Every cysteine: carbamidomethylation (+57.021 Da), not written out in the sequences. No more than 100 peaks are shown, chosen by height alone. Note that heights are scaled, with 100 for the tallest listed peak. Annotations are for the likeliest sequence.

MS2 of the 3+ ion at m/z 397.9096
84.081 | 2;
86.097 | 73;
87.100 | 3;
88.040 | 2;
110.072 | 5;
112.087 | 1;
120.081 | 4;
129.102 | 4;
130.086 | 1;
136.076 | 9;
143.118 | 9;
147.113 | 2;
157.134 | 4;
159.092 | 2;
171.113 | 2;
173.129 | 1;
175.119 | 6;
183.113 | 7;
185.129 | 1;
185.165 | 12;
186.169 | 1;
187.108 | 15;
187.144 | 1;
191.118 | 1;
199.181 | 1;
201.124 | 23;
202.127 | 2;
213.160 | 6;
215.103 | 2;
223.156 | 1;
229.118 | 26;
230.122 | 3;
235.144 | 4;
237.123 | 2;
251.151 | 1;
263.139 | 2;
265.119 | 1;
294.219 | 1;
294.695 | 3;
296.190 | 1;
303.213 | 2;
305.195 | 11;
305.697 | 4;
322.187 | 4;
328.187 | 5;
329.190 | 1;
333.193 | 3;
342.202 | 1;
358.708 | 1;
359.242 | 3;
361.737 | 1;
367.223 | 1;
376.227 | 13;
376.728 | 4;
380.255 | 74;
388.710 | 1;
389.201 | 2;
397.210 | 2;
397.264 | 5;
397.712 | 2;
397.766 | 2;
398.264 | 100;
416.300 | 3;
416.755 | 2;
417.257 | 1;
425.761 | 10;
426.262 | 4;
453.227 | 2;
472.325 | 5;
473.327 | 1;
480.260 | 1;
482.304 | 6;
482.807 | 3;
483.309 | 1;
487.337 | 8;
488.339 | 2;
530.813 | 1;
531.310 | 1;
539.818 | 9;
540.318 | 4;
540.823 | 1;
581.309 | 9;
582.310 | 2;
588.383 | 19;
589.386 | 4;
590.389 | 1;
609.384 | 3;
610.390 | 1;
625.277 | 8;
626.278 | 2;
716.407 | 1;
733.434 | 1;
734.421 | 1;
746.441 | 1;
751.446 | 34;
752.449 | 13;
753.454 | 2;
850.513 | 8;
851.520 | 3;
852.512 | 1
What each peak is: 175.12 is y1 +R, 303.21 is y2 +K, 416.30 is y3 +L, 487.34 is y4 +A, 588.38 is y5 +T, 294.70 is y5++, 751.45 is y6 +Y, 376.23 is y6++, 850.51 is y7 +V, 425.76 is y7++, 482.30 is y8++ +L, 539.82 is y9++ +D, 229.12 is b2 +LD, 342.20 is b3 +L, 733.43 is y6-H2O, 734.42 is y6-NH3, 367.22 is y6-H2O++, 416.76 is y7-H2O++, 530.81 is y9-H2O++, 201.12 is a2, 157.13 is int(AL-CO), 185.13 is int(AL), 185.17 is int(LV-CO), 213.16 is int(LV), 235.14 is int(VY-CO), 237.12 is int(YT-CO), 263.14 is int(VY), 265.12 is int(YT), 328.19 is int(DLV), 84.08 is imm(K-NH3), 86.10 is imm(L/I), 88.04 is imm(D), 112.09 is imm(R-NH3), 136.08 is imm(Y), 87.10 is imm(L/I) isotope, 186.17 is int(LV-CO) isotope, 202.13 is a2 isotope, 230.12 is b2 isotope, 329.19 is int(DLV) isotope, 376.73 is y6++ isotope, 417.26 is y7-H2O++ isotope, 426.26 is y7++ isotope, 482.81 is y8++ isotope, 483.31 is y8++ 2nd isotope, 488.34 is y4 isotope, 531.31 is y9-H2O++ isotope, 540.32 is y9++ isotope, 540.82 is y9++ 2nd isotope, 589.39 is y5 isotope, 590.39 is y5 2nd isotope, 752.45 is y6 isotope, 753.45 is y6 2nd isotope, 851.52 is y7 isotope
Interpretation: LDLVYTALKR [99%]
Modified residues: none | Chemical formula: C55H94N14O15 | Mass error: +3.9 ppm | Share of listed intensity explained: 53% | Precursor neutral mass: 1190.707 Da

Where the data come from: Species: Homo sapiens. Conditions of this sample: material: glioblastoma cell line cells. Frag. method: HCD.